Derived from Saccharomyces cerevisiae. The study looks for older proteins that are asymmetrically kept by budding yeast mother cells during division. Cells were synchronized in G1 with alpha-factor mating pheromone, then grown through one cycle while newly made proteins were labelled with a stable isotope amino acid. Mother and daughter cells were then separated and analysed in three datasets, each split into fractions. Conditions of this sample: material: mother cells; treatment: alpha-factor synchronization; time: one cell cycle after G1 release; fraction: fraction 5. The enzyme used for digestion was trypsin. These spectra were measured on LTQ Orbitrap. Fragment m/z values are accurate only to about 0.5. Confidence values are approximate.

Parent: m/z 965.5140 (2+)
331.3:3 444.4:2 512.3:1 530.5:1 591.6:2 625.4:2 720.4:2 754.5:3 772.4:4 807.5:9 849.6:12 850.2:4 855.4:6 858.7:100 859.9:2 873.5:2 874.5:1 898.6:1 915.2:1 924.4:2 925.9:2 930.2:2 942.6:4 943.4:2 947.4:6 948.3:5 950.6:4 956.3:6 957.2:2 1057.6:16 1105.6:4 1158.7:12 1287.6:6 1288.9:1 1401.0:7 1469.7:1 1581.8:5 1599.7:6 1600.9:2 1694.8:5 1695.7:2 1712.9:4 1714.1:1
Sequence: TLPAFLETSYSEFLIAK
Match probability: 0.99
Modified residues: none; Molecular formula: C92H140N18O27; Calculated mass: 1929.0135 Da; Mass error: -0.0 ppm; Share of listed intensity explained: 81%; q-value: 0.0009; Organism: Saccharomyces cerevisiae; Measured neutral mass: 1929.013 Da
Assigned peaks: 331.3 = y3, 444.4 = y4, 625.4 = b6-H2O, 720.4 = y6, 754.5 = b7-H2O, 772.4 = b7, 807.5 = y7, 849.6 = y15-H2O^2, 855.4 = b8-H2O, 858.7 = y15^2, 873.5 = b8, 874.5 = b8 13C, 942.6 = b9-H2O, 943.4 = b9-H2O 13C, 1057.6 = y9, 1105.6 = b10-H2O, 1158.7 = y10, 1287.6 = y11, 1401.0 = y12, 1581.8 = b14-H2O, 1599.7 = b14, 1712.9 = b15, 1714.1 = b15 13C